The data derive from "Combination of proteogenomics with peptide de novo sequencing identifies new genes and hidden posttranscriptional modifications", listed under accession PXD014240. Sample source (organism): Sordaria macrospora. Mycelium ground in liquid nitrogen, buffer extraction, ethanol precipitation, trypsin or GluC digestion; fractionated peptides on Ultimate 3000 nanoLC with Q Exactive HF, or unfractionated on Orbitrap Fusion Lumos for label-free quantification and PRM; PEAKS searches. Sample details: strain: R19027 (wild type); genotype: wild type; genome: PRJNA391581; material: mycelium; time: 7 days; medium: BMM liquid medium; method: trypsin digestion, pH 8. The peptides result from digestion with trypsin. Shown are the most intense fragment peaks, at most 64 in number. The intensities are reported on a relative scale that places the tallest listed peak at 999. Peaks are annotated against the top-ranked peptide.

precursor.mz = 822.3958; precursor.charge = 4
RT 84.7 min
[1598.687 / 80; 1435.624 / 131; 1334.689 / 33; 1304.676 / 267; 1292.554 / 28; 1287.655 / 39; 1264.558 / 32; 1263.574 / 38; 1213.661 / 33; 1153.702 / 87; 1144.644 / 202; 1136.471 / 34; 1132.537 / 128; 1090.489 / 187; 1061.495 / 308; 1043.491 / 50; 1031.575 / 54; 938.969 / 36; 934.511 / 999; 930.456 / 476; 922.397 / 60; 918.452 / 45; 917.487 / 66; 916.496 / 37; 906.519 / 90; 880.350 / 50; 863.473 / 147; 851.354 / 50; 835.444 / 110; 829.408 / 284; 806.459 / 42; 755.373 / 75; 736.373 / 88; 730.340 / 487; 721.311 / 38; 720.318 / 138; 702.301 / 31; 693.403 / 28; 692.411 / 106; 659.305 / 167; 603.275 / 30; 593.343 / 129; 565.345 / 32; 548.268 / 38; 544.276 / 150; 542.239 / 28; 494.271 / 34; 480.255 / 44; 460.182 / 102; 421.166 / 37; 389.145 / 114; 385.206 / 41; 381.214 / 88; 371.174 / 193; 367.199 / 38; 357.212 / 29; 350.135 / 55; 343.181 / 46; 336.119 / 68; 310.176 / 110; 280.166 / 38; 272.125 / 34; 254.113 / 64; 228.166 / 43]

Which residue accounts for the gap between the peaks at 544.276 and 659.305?
Here the gap is 115.029, a match for aspartate (D) with its residue mass of 115.027.

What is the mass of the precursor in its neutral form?
Evaluating 4 × (m/z − 1.00728) gives 3285.554 Da.

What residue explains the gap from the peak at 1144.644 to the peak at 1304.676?
Spacing 160.032 -> cysteine (C) with carbamidomethylation, residue mass 160.031.

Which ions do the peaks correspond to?
310.176 y2; 381.214 y3; 544.276 y4; 659.305 y5; 730.340 y6; 829.408 y7; 930.456 y8; 1061.495 y9; 1132.537 y10; 1263.574 y11; 1435.624 y13; 1598.687 y14; 480.255 b5; 593.343 b6; 692.411 b7; 806.459 b8; 863.473 b9; 934.511 b10; 1144.644 b12; 1304.676 b13; 1043.491 y9-H2O; 916.496 b10-H2O; 917.487 b10-NH3; 1287.655 b13-NH3; 736.373 b15-NH3^2; 565.345 a6; 906.519 a10; 254.113 int. PSS-H2O; 272.125 int. PSS; 336.119 int. YGD; 350.135 int. ADY; 371.174 int. PLC[Carbamidomethyl]; 385.206 int. PSSL; 548.268 int. PSSLY

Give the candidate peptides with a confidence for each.
1. VVSGHLVNGAPLC[Carbamidomethyl]PSSLYGDMAMTVADYAYK	99%

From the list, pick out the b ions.
b5, b6, b7, b8, b9, b10, b12 and b13.

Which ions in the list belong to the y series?
y2, y3, y4, y5, y6, y7, y8, y9, y10, y11, y13 and y14.